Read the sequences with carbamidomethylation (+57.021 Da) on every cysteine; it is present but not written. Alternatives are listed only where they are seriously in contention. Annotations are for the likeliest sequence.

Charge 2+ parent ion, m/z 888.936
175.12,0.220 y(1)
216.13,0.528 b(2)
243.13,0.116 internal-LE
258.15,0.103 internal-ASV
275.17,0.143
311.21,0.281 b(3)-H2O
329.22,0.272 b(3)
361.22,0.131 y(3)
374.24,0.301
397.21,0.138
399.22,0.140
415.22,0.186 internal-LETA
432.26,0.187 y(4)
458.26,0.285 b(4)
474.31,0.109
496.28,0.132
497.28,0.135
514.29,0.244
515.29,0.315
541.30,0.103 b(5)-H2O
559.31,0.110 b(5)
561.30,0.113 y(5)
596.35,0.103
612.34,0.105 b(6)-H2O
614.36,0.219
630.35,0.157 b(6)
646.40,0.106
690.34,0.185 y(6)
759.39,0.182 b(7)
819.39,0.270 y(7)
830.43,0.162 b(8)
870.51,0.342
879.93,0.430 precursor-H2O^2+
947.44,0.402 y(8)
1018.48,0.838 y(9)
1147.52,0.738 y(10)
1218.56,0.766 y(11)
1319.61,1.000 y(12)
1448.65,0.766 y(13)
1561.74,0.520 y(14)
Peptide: SKLETAEAQEEEASVR (99%)
Modifications: none
Formula: C72H121N21O31
Calculated mass: 1775.8537 Da
Intensity explained: 79%
Cleavages seen: 13 of 15
Precursor neutral mass: 1775.857 Da
Order not shown by the fragments: S1-K2, S14-V15

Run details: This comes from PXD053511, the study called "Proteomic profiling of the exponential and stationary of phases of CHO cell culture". Organism of origin: Cricetulus griseus. The sample: strain: CHO-K1GS (non-antibody producing); material: cell pellet; medium: CD FortiCHO with 4 mM L-glutamine; treatment: cycloheximide before harvest; dose: 100 µg/ml for 5 min; time: 96 h (exponential phase). Cleaved with trypsin. Instrument: Orbitrap Eclipse, HCD.